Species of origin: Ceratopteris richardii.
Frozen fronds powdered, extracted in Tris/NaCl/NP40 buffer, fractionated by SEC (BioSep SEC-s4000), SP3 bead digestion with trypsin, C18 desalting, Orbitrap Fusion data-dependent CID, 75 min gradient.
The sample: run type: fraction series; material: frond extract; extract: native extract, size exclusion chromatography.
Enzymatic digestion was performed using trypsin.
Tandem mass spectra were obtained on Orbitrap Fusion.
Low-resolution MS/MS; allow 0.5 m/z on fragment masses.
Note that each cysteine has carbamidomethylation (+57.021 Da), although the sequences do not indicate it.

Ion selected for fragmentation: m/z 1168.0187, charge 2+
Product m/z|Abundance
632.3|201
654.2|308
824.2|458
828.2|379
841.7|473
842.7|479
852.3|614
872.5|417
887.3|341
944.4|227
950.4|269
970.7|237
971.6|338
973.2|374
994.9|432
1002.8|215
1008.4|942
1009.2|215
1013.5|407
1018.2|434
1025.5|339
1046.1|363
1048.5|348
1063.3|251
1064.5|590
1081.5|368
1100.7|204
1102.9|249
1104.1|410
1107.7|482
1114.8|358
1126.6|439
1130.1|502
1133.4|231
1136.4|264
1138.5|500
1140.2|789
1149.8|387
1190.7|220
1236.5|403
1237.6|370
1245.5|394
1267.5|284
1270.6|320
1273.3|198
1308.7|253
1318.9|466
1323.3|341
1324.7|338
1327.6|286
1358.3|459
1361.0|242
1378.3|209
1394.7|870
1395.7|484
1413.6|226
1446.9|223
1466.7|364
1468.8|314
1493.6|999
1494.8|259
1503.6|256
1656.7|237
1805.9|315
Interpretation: TSDDM[Oxidation]LYVASEVGVLNM[Oxidation]DESK (prob. 90%)
Modified residues: oxidation on M5 and oxidation on M17
Mass error: -0.6 ppm
Cleavages seen: 8 of 20
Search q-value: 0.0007
Measured neutral mass: 2334.023 Da
Annotated peaks: b7-H2O at 824.2, y7 at 852.3, y9 at 1008.4, y10 at 1107.7, y11 at 1236.5, y11 isotope at 1237.6, y12 at 1323.3, b12 at 1327.6, y13 at 1394.7, y13 isotope at 1395.7, y14 at 1493.6, y15 at 1656.7